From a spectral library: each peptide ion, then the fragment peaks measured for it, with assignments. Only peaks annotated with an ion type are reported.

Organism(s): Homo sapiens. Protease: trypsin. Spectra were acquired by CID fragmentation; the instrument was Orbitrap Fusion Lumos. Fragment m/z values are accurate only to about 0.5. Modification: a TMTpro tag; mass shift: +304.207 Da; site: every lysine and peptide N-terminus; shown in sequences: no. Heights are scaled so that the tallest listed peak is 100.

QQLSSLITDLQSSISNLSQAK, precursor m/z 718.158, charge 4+
451.37 100 y1
452.36 16 y1+i
522.41 59 y2
526.47 11 y7^2
538.05 57 b7^2
626.41 14 y9^2
650.48 15 y3
669.87 17 y10^2
674.45 12 b3
693.47 13 b10-18^2
702.63 43 b10^2
737.53 18 y4
810.21 57 b12^2
844.64 13 b13-18^2
848.24 18 y13^2
898.75 34 y14^2
901.18 37 b14-18^2
955.29 24 y15^2
961.62 13 b6
1067.23 28 b17^2
Reliability: near certain

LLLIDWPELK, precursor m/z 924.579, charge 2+
418.30 39 b1
451.38 100 y1
564.41 35 y2
644.47 42 b3
790.49 59 y4
872.60 96 b5
976.57 82 y5
1091.70 39 y6
Reliability: near certain

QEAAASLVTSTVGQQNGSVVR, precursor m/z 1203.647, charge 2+
562.34 20 b2
633.40 27 b3
704.49 37 b4
775.46 35 b5
862.51 23 b6
887.54 22 y8
944.50 64 y9
945.46 19 y9+i
957.59 34 b7-18
975.59 31 b7
1043.53 21 y10
1074.63 76 b8
1075.69 22 b8+i
1144.64 28 y11
1175.65 31 b9
1231.65 41 y12
1232.63 17 y12+i
1244.70 15 b10-18
1332.67 100 y13
1333.73 35 y13+i
1345.78 18 b11-18
1431.78 55 y14
1432.74 29 y14+i
1444.84 51 b12-18
1544.83 31 y15
1631.86 65 y16
1632.85 28 y16+i
1702.88 40 y17
1703.89 22 y17+i
1773.91 31 y18
1845.04 25 y19
1974.04 20 y20
Reliability: near certain